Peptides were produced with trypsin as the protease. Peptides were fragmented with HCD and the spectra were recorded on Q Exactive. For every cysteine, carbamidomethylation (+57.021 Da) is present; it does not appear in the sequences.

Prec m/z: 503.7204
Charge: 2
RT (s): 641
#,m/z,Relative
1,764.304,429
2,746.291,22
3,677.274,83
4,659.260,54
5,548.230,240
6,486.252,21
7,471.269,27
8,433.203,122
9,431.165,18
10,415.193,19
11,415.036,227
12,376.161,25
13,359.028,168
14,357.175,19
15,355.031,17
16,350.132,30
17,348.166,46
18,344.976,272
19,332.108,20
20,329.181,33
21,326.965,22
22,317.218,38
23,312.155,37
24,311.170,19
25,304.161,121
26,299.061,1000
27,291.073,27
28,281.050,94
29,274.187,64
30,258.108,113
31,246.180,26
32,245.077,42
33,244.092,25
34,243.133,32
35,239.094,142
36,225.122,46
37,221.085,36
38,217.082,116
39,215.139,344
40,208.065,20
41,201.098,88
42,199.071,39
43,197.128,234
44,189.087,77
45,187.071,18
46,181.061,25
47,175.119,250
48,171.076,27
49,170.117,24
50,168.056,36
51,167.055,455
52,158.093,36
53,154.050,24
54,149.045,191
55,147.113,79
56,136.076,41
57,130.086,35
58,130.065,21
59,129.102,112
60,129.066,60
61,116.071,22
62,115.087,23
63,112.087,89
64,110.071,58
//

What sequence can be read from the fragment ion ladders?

The 2+ precursor at m/z 503.7204 corresponds to a neutral mass of 1005.426 Da.

y fragments, read from the C-terminus, starting with one water and one proton (19.018):
y1 175.119: +156.101 = R
y2 304.161: +129.042 = E
y3 433.203: +129.042 = E
y4 548.230: +115.027 = D
y5 677.274: +129.044 = E
y6 764.304: +87.030 = S
MH+ minus the last y ion: 242.13 = tentatively E + L/I, or K + N, order unknown

That gives [242.13]SEDEER; these steps do not settle the rest.

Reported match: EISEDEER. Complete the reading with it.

EI weighs 242.127, for the gap of 242.13.
Whole peptide: calculated 1005.425 Da, measured 1005.426.

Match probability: 99%
Annotation: y1 175.119 | y2 304.161 | y3 433.203 | y4 548.230 | y5 677.274 | y6 764.304 | b2 243.133 | y1-NH3 158.093 | y3-H2O 415.193 | y5-H2O 659.260 | y6-H2O 746.291 | b2-H2O 225.122 | b3-H2O 312.155 | a2 215.139 | SED internal 332.108 | R-NH3 immonium 112.087